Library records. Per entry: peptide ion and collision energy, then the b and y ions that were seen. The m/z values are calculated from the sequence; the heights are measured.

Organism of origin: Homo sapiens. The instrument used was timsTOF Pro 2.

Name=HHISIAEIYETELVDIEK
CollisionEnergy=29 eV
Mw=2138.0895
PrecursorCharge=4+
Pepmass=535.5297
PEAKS
276.155: 69.2 y2
389.239: 66.0 y3
451.248: 100.0 b8^2
475.241: 55.1 b4
504.266: 50.6 y4
532.780: 38.5 b9^2
588.325: 55.8 b5
603.335: 46.1 y5
716.419: 26.9 y6
768.888: 69.9 b13^2
788.405: 57.7 b7
845.461: 41.0 y7
901.489: 32.7 b8
946.509: 36.5 y8
1075.552: 28.9 y9

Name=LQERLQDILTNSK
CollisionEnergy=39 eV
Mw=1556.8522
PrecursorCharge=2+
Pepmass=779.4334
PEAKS
234.145: 100.0 y2
348.188: 64.5 y3
449.235: 63.7 y4
527.294: 80.7 b4
562.320: 49.2 y5
640.378: 46.0 b5
675.404: 41.9 y6
883.463: 62.9 b7
918.489: 44.4 y8
996.547: 41.1 b8
1109.631: 53.2 b9
1210.679: 29.0 b10

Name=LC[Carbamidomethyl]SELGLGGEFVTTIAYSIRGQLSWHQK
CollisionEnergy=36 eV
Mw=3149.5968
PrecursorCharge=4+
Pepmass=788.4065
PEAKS
274.122: 47.3 b2
361.154: 23.0 b3
490.197: 93.8 b4
570.307: 37.9 y9^2
598.310: 34.0 y4
603.281: 73.4 b5
626.849: 55.1 y10^2
660.302: 85.9 b6
670.365: 53.5 y11^2
685.342: 25.8 y5
751.897: 57.0 y12^2
773.386: 21.1 b7
787.415: 88.7 y13^2
798.426: 35.2 y6
830.408: 34.8 b8
843.957: 77.3 y14^2
887.429: 26.6 b9
894.481: 100.0 y15^2
945.005: 94.5 y16^2
994.539: 39.5 y17^2
1016.472: 27.7 b10
1068.073: 38.3 y18^2
1132.595: 34.8 y19^2
1161.105: 20.7 y20^2
1163.540: 34.8 b11
1189.616: 44.9 y21^2
1246.158: 33.2 y22^2
1262.609: 22.3 b12
1573.823: 17.6 y13

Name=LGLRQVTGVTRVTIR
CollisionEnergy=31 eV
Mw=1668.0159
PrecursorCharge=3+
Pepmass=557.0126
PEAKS
373.238: 45.1 y6^2
413.251: 47.2 b8^2
440.298: 39.1 b4
488.319: 54.9 y4
501.806: 26.2 y9^2
513.309: 23.6 b10^2
551.341: 80.3 y10^2
568.357: 23.2 b5
591.359: 59.2 b11^2
615.370: 100.0 y11^2
667.425: 37.3 b6
691.417: 27.1 b13^2
745.468: 40.8 y6
747.959: 54.1 b14^2
768.473: 29.2 b7
825.494: 73.8 b8
901.558: 48.5 y8
924.562: 34.3 b9

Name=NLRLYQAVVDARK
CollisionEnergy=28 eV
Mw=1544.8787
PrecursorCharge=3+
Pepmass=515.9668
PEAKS
374.251: 70.5 y3
384.235: 39.2 b3
394.724: 81.2 b6^2
430.243: 77.3 b7^2
443.759: 59.7 y8^2
489.278: 85.2 y4
497.319: 52.3 b4
588.346: 100.0 y5
660.383: 89.2 b5
687.415: 75.6 y6
716.425: 76.1 y12^2
758.452: 29.5 y7
788.441: 6.2 b6
859.478: 68.2 b7
958.547: 51.1 b8

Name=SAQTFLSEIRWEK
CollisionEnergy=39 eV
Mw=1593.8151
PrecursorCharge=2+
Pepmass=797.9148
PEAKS
276.155: 28.9 y2
287.135: 46.5 b3
388.183: 49.7 b4
462.235: 54.7 y3
535.251: 86.2 b5
618.336: 100.0 y4
648.335: 49.7 b6
731.420: 40.9 y5
735.367: 70.5 b7
860.462: 72.9 y6
864.410: 18.2 b8
947.495: 57.9 y7
977.494: 48.4 b9
1060.579: 59.8 y8
1133.595: 37.7 b10
1207.647: 31.4 y9
1308.695: 89.9 y10

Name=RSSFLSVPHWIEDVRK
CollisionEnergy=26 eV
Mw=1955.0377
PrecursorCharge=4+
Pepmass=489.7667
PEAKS
303.214: 38.5 y2
331.172: 63.1 b3
402.282: 74.6 y3
478.241: 100.0 b4
506.272: 3.6 b9^2
541.791: 49.6 y8^2
590.317: 66.3 y9^2
591.325: 96.0 b5
639.851: 36.1 y10^2
646.352: 29.0 y5
655.854: 29.8 b11^2
678.357: 42.1 b6
683.367: 57.1 y11^2
739.909: 32.9 y12^2
759.436: 50.4 y6
945.515: 21.0 y7
1082.574: 30.2 y8
1179.627: 20.6 y9

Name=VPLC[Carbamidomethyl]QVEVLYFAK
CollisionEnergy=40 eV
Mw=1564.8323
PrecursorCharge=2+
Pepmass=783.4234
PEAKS
365.218: 50.9 y3
528.282: 50.9 y4
598.302: 58.2 b5
641.366: 62.4 y5
740.434: 55.8 y6
826.413: 78.8 b7
869.477: 24.9 y7
925.481: 55.2 b8
968.545: 100.0 y8
1038.565: 9.7 b9
1096.604: 45.5 y9
1201.629: 36.4 b10
1256.634: 42.4 y10
1466.771: 27.9 y12

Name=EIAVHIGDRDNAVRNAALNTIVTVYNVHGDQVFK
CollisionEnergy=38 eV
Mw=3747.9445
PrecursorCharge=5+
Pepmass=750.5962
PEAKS
294.181: 46.0 y2
314.171: 58.3 b3
393.250: 65.8 y3
415.711: 67.9 y7^2
521.308: 68.5 y4
553.783: 44.4 b10^2
603.799: 41.2 y10^2
653.333: 70.1 y11^2
663.382: 58.8 b6
693.357: 52.4 y6
703.857: 31.0 y12^2
720.404: 32.1 b7
753.391: 100.0 y13^2
830.416: 80.8 y7
835.431: 76.5 b8
860.457: 6.4 y15^2
929.484: 30.5 y8
958.508: 56.2 b18^2
974.020: 83.4 y17^2
1015.530: 13.9 b19^2
1043.527: 77.5 y9
1045.057: 43.3 y19^2
1066.054: 54.5 b20^2
1102.079: 47.1 y20^2
1206.590: 54.0 y10
1222.654: 43.3 b23^2
1305.659: 34.2 y11